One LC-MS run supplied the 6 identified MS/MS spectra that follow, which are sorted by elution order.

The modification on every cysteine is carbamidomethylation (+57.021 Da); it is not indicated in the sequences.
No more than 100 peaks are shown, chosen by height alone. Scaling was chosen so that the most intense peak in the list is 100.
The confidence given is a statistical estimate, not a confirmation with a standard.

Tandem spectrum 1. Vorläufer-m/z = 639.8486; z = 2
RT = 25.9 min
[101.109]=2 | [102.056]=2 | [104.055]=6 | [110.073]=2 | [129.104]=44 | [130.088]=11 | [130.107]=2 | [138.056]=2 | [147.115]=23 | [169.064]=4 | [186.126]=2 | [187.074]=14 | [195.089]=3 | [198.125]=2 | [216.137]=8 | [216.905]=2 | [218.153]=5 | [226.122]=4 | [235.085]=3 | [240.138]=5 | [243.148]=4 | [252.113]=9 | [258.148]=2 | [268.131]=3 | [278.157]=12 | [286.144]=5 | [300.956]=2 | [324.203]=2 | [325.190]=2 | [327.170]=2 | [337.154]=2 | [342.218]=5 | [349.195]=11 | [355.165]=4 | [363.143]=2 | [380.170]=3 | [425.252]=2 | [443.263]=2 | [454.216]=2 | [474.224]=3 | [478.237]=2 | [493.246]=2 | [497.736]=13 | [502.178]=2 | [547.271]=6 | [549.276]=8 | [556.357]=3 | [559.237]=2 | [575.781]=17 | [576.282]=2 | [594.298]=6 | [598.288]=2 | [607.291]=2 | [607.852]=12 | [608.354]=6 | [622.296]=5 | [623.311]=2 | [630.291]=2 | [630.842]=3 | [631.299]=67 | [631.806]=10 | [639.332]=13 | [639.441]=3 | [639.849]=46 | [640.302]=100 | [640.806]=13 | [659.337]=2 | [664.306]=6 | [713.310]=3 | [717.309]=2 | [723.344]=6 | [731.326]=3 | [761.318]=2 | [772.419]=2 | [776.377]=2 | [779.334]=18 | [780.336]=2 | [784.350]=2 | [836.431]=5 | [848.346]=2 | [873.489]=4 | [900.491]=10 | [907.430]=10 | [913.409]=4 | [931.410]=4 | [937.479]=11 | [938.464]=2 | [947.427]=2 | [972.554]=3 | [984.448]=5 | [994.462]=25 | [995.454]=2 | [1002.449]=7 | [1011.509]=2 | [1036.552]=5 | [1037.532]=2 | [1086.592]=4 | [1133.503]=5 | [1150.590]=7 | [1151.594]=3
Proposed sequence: KNVTIETGAM[Oxidation]AK, probability 0.99
Monoisotopic mass: 1277.6649 Da; Cleavages seen: 9 of 11; Order not fixed by the main ion series: G8-M10
Assignments: a1 at 101.109, immonium E at 102.056, immonium M at 104.055, y1-H2O at 129.104, y1-NH3 at 130.088, y1-H2O M+1 at 130.107, y1 at 147.115, y2 at 218.153, b2-NH3 at 226.122, b2 at 243.148, b3-H2O at 324.203, b3-NH3 at 325.190, b3 at 342.218, b4-H2O at 425.252, b4 at 443.263, y5 at 493.246, b5 at 556.357, y6 at 594.298, parent-CH4SO 2+ at 607.852, parent-CH4SO 2+ M+1 at 608.354, parent-H2O 2+ at 630.842, parent 2+ at 639.849, y7 at 723.344, y8 at 836.431, y9 at 937.479, y10-CH4SO at 972.554, y10 at 1036.552, y11-CH4SO at 1086.592, y11 at 1150.590, y11 M+1 at 1151.594
Another precursor seems to contribute: EGVSKDDAEAMK (2+), giving b2 at 187.074, y2 at 278.157, b3 at 286.144, y3 at 349.195, y4 at 478.237, y5 at 549.276, y6 at 664.306, b7 at 731.326, y7 at 779.334, y8 at 907.430, b9 at 931.410, y9 at 994.462, b10 at 1002.449

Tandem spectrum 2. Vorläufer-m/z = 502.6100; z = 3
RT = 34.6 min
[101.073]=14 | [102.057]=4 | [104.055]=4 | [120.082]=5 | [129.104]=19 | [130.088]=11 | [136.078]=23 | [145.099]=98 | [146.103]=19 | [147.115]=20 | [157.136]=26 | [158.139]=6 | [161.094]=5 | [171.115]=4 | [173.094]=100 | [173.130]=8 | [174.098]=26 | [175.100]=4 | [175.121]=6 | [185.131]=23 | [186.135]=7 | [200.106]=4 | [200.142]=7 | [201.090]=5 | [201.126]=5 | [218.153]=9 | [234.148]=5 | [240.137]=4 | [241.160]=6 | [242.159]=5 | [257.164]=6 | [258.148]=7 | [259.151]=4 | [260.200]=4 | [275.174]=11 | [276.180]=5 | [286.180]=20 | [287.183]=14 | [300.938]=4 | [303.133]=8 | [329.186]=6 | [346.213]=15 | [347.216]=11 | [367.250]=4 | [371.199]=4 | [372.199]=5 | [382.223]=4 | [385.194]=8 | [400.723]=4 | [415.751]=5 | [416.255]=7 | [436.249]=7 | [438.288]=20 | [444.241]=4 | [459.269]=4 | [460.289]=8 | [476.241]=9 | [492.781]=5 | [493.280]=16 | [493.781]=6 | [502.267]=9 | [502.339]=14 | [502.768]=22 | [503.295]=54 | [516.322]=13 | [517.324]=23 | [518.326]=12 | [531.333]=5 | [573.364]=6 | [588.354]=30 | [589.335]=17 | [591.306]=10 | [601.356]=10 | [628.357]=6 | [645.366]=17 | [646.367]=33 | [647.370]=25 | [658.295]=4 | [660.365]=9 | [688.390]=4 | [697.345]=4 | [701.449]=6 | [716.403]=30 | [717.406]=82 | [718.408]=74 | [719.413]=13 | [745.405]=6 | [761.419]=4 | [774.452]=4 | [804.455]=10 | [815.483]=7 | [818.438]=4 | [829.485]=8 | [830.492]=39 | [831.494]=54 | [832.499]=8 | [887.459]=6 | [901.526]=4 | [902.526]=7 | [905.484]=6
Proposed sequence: RPIAYSGTAIEEAK, probability 0.90
Monoisotopic mass: 1504.7886 Da; Cleavages seen: 9 of 13; Order not fixed by the main ion series: R1-I3, A9-I10
Assignments: immonium E at 102.057, y1-H2O at 129.104, y1-NH3 at 130.088, immonium Y at 136.078, y1 at 147.115, b3-H2O 2+ at 175.121, y2-H2O at 200.142, y2-NH3 at 201.126, y2 at 218.153, y3-H2O at 329.186, b3 at 367.250, b4 at 438.288, y4 at 476.241, b5 at 601.356, y6 at 660.365, b6 at 688.390, b7 at 745.405, y7 at 761.419, y8 at 818.438, y9-H2O at 887.459

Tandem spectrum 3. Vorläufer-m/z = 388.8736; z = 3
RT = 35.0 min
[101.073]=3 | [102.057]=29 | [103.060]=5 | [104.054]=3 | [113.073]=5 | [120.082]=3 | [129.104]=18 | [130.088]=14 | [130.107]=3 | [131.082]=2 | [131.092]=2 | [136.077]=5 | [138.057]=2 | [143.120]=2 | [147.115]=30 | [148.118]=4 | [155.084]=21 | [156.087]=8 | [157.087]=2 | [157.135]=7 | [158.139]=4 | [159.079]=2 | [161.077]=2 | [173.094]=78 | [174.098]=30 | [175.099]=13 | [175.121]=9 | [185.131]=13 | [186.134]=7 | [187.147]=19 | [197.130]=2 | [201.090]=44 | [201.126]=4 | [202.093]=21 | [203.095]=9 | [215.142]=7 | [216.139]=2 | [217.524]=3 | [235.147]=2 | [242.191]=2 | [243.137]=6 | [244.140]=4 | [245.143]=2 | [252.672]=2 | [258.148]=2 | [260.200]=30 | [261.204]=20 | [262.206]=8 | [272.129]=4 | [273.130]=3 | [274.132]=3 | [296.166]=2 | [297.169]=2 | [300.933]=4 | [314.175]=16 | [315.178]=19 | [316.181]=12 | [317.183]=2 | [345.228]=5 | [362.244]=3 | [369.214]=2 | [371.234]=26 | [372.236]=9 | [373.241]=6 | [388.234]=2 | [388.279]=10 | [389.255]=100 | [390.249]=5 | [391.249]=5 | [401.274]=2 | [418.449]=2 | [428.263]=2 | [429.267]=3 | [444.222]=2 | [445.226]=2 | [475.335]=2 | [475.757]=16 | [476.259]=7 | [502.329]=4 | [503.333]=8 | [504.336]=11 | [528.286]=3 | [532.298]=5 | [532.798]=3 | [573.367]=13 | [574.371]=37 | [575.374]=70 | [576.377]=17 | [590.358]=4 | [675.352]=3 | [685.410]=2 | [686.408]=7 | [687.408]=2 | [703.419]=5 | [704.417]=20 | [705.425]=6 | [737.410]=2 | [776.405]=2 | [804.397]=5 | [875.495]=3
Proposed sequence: TGMGDIDISKK, probability 0.90
Monoisotopic mass: 1163.5856 Da; Cleavages seen: 6 of 10; Order not fixed by the main ion series: T1-G2, G4-I6, S9-K10
Assignments: immonium M at 104.054, y1-H2O at 129.104, y1-NH3 at 130.088, y1-H2O M+1 at 130.107, a2 at 131.082, y1-NH3 M+1 at 131.092, y1 at 147.115, y1 M+1 at 148.118, b2 at 159.079, y3 at 362.244, y4 at 475.335, y5 at 590.358, y8 at 875.495

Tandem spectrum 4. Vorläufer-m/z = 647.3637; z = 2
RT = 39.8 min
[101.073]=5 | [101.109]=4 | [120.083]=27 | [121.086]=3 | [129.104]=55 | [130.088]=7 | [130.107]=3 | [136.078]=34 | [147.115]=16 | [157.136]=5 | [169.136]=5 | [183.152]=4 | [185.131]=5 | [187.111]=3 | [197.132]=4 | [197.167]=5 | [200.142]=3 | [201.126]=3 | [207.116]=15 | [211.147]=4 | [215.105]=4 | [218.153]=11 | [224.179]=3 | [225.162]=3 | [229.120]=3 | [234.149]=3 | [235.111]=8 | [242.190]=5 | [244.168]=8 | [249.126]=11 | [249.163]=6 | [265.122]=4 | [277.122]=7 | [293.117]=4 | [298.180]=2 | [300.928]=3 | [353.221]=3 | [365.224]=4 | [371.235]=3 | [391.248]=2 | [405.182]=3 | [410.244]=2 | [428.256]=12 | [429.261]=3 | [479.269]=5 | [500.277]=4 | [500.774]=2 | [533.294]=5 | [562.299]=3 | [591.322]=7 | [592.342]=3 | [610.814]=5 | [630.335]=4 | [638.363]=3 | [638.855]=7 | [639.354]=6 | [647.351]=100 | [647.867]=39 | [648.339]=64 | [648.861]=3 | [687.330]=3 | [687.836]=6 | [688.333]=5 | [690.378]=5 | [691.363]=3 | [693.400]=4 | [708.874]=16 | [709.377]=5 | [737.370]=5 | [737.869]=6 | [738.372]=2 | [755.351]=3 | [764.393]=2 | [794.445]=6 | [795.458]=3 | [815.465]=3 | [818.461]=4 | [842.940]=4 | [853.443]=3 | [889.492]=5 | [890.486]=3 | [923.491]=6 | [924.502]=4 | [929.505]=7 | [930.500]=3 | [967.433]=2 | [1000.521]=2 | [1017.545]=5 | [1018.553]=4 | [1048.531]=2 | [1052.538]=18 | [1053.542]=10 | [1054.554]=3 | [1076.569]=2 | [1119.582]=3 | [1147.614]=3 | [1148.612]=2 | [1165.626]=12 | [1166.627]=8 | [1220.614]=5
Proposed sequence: KLEETTLNFAK, probability 0.99
Monoisotopic mass: 1292.6976 Da; Cleavages seen: 10 of 10; Order not fixed by the main ion series: none
Assignments: a1 at 101.109, immonium F at 120.083, immonium F M+1 at 121.086, y1-H2O at 129.104, y1-NH3 at 130.088, y1-H2O M+1 at 130.107, y1 at 147.115, y2-H2O at 200.142, y2-NH3 at 201.126, y2 at 218.153, b2-H2O at 224.179, b2-NH3 at 225.162, b2 at 242.190, b3-H2O at 353.221, y3 at 365.224, b3 at 371.235, y4 at 479.269, b4 at 500.277, y5 at 592.342, parent-H2O 2+ at 638.363, parent-NH3 2+ at 638.855, parent-NH3 2+ M+1 at 639.354, y6 at 693.400, y7 at 794.445, b7 at 815.465, y8 at 923.491, b8 at 929.505, b8 M+1 at 930.500, y9 at 1052.538, y9 M+1 at 1053.542, y9 M+2 at 1054.554, b9 at 1076.569, b10 at 1147.614, b10 M+1 at 1148.612, y10 at 1165.626, y10 M+1 at 1166.627
Another precursor seems to contribute: FEQANLYPSPK (2+), giving y2 at 244.168, b2 at 277.122, b3 at 405.182, y4 at 428.256, y5 at 591.322, y8 at 889.492, y9 at 1017.545

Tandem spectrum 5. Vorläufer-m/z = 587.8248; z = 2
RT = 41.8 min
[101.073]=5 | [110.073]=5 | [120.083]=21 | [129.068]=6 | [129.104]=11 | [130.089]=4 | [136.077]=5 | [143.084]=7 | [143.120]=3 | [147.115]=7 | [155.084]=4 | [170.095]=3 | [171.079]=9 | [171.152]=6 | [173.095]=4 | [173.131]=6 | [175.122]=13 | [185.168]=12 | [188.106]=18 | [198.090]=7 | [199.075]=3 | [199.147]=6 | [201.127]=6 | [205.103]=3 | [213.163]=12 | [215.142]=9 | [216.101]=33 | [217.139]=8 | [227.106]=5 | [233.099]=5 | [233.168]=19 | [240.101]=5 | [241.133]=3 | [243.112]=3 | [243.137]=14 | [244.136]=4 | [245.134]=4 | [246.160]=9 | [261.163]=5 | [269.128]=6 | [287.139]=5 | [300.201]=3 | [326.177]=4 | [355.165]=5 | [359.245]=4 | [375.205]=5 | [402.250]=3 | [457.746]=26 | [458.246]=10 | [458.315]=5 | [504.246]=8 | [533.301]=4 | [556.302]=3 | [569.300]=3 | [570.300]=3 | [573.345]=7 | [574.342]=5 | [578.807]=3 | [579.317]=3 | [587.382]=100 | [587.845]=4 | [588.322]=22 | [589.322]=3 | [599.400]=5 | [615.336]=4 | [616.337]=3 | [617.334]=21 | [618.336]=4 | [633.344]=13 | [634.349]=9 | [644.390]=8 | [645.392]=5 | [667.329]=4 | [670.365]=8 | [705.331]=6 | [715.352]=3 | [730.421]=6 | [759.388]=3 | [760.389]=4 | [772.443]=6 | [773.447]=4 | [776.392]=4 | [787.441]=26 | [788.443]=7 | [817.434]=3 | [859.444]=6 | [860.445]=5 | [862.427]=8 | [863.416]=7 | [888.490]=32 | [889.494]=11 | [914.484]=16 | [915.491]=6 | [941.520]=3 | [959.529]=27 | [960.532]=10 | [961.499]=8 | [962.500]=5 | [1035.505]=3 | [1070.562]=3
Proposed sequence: FLPFHEGVTK, probability 0.99
Monoisotopic mass: 1173.6182 Da; Cleavages seen: 5 of 9; Order not fixed by the main ion series: F1-L2, E6-T9
Assignments: immonium H at 110.073, immonium F at 120.083, y1-H2O at 129.104, y1-NH3 at 130.089, y1 at 147.115, a2 at 233.168, b2 at 261.163, y8 2+ at 457.746, y8 2+ M+1 at 458.246, y5 at 533.301, parent-NH3 2+ at 579.317, y6 at 670.365, y7 at 817.434, y8 at 914.484, y8 M+1 at 915.491
Another precursor seems to contribute: FRDLTPEQQADVIAR (3+), giving y1 at 175.122, y2 at 246.160, y3 at 359.245, y4 at 458.315, y5 at 573.345, b5 at 633.344, y7 at 772.443, b7 at 859.444

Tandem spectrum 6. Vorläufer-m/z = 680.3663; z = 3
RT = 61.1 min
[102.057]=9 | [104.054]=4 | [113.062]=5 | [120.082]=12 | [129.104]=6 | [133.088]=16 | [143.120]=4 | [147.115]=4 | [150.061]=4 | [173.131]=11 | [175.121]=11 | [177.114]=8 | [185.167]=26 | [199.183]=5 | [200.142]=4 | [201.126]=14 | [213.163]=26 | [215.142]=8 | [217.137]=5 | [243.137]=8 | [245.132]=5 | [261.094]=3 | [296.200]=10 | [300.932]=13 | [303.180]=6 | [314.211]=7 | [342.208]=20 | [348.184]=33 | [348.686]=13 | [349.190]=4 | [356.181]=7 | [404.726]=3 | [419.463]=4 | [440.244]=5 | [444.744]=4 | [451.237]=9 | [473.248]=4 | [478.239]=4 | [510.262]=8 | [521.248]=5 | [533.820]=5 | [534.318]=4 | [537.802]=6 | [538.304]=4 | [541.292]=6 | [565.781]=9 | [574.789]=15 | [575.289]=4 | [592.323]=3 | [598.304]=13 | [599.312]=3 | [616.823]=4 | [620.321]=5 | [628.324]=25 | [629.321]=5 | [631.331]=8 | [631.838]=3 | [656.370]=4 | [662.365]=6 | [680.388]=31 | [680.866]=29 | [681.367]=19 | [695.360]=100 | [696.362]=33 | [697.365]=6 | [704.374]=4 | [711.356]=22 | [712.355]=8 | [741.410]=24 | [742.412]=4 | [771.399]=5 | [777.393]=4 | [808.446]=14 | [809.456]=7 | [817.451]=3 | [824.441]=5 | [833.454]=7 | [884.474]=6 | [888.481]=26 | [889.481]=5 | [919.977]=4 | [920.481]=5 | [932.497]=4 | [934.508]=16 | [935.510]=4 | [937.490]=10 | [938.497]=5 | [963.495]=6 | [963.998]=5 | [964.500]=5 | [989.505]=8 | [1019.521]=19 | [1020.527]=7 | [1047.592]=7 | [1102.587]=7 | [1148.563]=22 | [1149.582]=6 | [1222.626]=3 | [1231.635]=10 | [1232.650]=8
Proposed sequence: LSM[Oxidation]LDKIDGLELPFFER, probability 0.99
Monoisotopic mass: 2038.0445 Da; Cleavages seen: 12 of 16; Order not fixed by the main ion series: M3-K6, F15-E16
Assignments: immonium E at 102.057, immonium M at 104.054, immonium F at 120.082, a2 at 173.131, y1 at 175.121, b2 at 201.126, y5 2+ at 348.184, y5 2+ M+1 at 348.686, y5 2+ M+2 at 349.190, y6 2+ at 404.726, y3 at 451.237, internal-PFFE at 521.248, y4 at 598.304, y4 M+1 at 599.312, y5 at 695.360, y5 M+1 at 696.362, y5 M+2 at 697.365, b6 at 704.374, y6 at 808.446, y6 M+1 at 809.456, b7 at 817.451, y15 2+ at 919.977, y15 2+ M+1 at 920.481, b8 at 932.497, y7 at 937.490, y7 M+1 at 938.497, y16 2+ at 963.495, y16 2+ M+1 at 963.998, y16 2+ M+2 at 964.500, b9 at 989.505, b10 at 1102.587, y10 at 1222.626, b11 at 1231.635

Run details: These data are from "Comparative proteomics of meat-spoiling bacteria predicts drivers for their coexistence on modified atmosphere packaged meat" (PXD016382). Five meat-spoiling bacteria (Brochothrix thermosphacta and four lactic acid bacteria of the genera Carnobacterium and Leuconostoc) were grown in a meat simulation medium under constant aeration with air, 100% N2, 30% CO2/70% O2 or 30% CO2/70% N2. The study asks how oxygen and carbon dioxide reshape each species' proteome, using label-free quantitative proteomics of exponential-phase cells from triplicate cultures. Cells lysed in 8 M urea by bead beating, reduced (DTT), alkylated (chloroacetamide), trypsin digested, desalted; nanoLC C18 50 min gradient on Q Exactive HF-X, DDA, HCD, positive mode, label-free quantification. Recorded for this sample: material: bacterial cells; medium: meat simulation medium; time: exponential growth phase. The proteins underwent trypsin digestion. Instrument: Q Exactive HF-X; fragmentation: HCD.